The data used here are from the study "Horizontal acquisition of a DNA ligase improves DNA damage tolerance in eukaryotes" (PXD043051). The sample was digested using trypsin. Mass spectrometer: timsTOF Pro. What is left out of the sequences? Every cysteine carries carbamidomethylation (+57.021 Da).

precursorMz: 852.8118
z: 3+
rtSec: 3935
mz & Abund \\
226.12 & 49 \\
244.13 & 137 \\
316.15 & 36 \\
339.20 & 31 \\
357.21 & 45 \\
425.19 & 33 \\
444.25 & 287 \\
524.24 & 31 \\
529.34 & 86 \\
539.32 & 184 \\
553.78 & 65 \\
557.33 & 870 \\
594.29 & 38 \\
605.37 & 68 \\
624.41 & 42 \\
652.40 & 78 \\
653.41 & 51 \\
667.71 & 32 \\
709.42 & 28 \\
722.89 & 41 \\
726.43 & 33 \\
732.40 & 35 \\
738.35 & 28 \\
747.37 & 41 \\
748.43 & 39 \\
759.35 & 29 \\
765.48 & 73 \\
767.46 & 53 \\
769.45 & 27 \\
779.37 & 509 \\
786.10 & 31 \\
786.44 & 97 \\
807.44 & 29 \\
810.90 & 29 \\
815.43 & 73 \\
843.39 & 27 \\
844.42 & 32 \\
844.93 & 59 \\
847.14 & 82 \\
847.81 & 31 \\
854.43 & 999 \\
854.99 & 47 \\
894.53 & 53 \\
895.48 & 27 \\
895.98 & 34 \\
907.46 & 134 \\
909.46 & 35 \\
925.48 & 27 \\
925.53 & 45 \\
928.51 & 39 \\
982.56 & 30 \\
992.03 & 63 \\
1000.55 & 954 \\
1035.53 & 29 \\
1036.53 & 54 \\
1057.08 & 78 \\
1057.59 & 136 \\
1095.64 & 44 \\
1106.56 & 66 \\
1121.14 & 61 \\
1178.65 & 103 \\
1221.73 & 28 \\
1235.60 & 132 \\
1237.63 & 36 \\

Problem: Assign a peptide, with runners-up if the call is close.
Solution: TVDKIPLSAGLLLEAQKPGTYGER - confident, 99%

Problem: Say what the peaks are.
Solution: int. DK at 244.13, b3 at 316.15, int. DKI at 357.21, b4 at 444.25, y4 at 524.24, b5-H2O at 539.32, y10++ at 553.78, b5 at 557.33, b13-H2O++ at 652.40, b7 at 767.46, y7 at 779.37, y22+++ at 786.10, y15-H2O++ at 807.44, p-NH3+++ at 847.14, y17++ at 895.48, y17++ isotope at 895.98, y8 at 907.46, b9 at 925.53, b10 at 982.56, y19-NH3++ at 992.03, y19++ at 1000.55, y9 at 1035.53, y20++ at 1057.08, y20++ isotope at 1057.59, b11 at 1095.64, y10 at 1106.56, y21++ at 1121.14, y22++ at 1178.65, y11 at 1235.60